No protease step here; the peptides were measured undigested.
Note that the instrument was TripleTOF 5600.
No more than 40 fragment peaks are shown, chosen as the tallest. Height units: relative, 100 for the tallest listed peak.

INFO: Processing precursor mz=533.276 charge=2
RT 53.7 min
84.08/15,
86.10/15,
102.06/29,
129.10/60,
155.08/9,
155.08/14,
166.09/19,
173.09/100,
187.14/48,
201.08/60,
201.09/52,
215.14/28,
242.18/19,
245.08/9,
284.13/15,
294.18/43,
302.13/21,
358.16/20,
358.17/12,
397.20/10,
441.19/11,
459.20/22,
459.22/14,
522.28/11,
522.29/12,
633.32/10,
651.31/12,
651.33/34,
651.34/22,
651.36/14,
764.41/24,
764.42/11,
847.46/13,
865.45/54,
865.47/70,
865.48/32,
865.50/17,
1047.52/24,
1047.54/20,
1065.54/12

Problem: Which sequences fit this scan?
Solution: AETLEDLKF, probability 0.99

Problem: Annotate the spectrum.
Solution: 84.08 imm K-NH3, 86.10 imm L/I, 102.06 imm E, 166.09 y1, 173.09 a2, 187.14 int. TL-CO, 201.08 b2, 215.14 int. TL, 242.18 int. LK, 245.08 int. ED, 284.13 b3-H2O, 294.18 y2, 302.13 b3, 358.16 int. LED, 397.20 b4-H2O, 459.20 int. TLED, 522.29 y4, 633.32 y5-H2O, 651.33 y5, 764.42 y6, 847.46 y7-H2O, 865.47 y7, 1065.54 parent

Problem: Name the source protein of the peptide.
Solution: Dynamin-binding protein (DNMBP, Q6XZF7), residues 729 to 737.